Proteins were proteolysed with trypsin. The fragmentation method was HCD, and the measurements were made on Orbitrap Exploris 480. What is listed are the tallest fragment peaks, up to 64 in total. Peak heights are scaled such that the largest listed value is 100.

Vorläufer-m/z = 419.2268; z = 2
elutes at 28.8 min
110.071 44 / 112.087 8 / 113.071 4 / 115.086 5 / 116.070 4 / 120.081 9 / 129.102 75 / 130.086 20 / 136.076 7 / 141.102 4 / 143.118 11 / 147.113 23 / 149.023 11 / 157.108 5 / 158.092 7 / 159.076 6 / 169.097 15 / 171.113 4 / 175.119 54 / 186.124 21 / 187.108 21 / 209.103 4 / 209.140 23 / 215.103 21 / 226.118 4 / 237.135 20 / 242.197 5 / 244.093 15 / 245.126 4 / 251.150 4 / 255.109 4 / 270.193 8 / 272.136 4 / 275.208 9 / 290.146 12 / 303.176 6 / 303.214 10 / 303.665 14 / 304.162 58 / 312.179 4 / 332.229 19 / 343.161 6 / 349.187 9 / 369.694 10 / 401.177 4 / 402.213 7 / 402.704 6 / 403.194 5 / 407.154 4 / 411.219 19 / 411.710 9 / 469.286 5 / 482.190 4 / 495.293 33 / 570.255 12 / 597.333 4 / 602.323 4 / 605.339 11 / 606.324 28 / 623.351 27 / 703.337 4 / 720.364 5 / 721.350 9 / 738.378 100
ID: VDQYGKK (0.99)
Modifications: none | Intensity explained: 48% | Bonds covered: 6 of 6 | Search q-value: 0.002 | Precursor neutral mass: 836.439 Da | Termini: one end was not made by the enzyme | Order not fixed by the main ion series: none
Assigned peaks:
147.11  y1
275.21  y2
332.23  y3
495.29  y4
623.35  y5
312.18  y5++
738.38  y6
369.69  y6++
215.10  b2
343.16  b3
129.10  y1-H2O
130.09  y1-NH3
606.32  y5-NH3
303.67  y5-NH3++
720.36  y6-H2O
721.35  y6-NH3
187.11  a2
349.19  internal YGK
407.15  internal DQY
136.08  Imm-Y